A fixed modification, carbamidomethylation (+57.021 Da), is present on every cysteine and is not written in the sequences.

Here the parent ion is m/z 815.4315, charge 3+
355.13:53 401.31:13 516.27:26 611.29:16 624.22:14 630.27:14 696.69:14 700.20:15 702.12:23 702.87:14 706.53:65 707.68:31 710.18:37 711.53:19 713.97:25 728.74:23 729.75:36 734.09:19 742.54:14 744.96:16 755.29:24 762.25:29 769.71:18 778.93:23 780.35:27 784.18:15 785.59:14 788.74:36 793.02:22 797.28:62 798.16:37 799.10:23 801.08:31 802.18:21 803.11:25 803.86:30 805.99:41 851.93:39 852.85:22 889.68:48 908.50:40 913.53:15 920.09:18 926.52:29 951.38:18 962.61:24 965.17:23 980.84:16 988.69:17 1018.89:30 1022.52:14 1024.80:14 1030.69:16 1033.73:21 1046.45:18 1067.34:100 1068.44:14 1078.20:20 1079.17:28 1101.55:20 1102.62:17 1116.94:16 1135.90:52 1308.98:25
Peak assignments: 401.31 is y3 +ILR, 742.54 is y6 +IID, 889.68 is y7 +M[Oxidation], 988.69 is y8 +V, 797.28 is y13²⁺, 926.52 is y16²⁺ +NGS, 1018.89 is y18²⁺ +LA, 1067.34 is y19²⁺ +P, 1116.94 is y20²⁺ +V, 980.84 is b10, 851.93 is b16²⁺, 908.50 is b17²⁺ +I, 965.17 is b18²⁺ +I, 1022.52 is b19²⁺ +D, 1079.17 is b20²⁺ +I, 1135.90 is b21²⁺ +L, 769.71 is b15-H2O²⁺
Leading candidate: VLVPLANGSEEM[Oxidation]EAVM[Oxidation]IIDILR (99%)
Chemical formula: C106H182N26O35S2
Monoisotopic mass: 2443.2702 Da
Cleavages seen: 14 of 21
Measured neutral mass: 2443.273 Da
Stretches of unproven order: V1-L2, L5-A6, N7-S9, E11-A14

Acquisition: Sample from Ceratopteris richardii. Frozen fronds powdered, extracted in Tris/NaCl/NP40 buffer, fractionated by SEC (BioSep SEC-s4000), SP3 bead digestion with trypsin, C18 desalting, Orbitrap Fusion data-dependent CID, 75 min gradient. Experimental condition: run type: fraction series; material: frond extract; extract: native extract, size exclusion chromatography. For digestion, trypsin was used. Spectra were acquired on Orbitrap Fusion. Low-resolution MS/MS; allow 0.5 m/z on fragment masses.